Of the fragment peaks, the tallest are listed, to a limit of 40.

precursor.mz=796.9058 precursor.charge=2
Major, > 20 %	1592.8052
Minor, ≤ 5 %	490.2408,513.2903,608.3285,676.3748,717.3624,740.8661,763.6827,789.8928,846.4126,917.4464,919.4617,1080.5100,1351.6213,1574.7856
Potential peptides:
1. IKGDVYAEQVNNSR | 0.90
Modified residues: none
Precursor error: +1.0 ppm
Bond coverage: 6 of 13
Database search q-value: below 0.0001
Neutral mass: 1591.797 Da
Explained peaks:
490.24	y4
717.36	y6
846.41	y7
917.45	y8
1080.51	y9
1351.62	y12
676.37	b6
1592.81	precursor

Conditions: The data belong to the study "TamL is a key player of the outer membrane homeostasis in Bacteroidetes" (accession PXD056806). Sample species: Flavobacterium johnsoniae. Sample details: medium: CYE medium. Protein digestion was performed with trypsin. Acquisition was done on timsTOF Pro.